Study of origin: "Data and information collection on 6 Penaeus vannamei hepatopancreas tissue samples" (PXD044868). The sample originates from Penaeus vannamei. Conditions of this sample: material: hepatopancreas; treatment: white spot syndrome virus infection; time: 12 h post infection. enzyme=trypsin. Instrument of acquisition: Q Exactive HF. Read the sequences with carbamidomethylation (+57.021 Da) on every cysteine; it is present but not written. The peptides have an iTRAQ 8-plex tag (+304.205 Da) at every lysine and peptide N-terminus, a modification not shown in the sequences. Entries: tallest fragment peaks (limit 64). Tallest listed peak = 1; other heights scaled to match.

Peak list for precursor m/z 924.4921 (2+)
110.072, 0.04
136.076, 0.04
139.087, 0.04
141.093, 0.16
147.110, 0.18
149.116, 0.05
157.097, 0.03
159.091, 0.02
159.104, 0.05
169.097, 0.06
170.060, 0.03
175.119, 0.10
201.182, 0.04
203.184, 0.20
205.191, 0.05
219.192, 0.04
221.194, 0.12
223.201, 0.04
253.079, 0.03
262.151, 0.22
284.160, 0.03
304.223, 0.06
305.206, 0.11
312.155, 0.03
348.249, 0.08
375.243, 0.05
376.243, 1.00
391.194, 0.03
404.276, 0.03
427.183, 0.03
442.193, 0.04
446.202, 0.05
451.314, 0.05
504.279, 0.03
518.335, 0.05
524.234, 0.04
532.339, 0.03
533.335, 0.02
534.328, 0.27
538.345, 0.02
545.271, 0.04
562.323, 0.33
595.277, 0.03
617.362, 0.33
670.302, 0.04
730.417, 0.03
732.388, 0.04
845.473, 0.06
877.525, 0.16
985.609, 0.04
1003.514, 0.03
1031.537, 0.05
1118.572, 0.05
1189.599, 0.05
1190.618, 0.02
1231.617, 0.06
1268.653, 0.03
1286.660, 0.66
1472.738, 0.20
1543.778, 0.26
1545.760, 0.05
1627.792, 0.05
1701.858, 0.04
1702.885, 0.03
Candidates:
#1 AWPASGEIDILESR [very strong]
Precursor mass error: -1.9 ppm; Explained intensity: 38%; Cleavages seen: 12 of 13; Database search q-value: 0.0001; Precursor neutral mass: 1846.970 Da; Cleavage: one end was not made by the enzyme
Peak annotations:
m/z 159.091: imm W
m/z 169.097: int. PA
m/z 175.119: y1
m/z 262.151: y2
m/z 391.194: y3
m/z 442.193: int. PASGE
m/z 504.279: y4
m/z 562.323: b2
m/z 617.362: y5
m/z 730.417: b4
m/z 732.388: y6
m/z 845.473: y7
m/z 1003.514: b7
m/z 1031.537: y9
m/z 1118.572: y10
m/z 1189.599: y11
m/z 1231.617: b9
m/z 1268.653: y12-H2O
m/z 1286.660: y12
m/z 1472.738: y13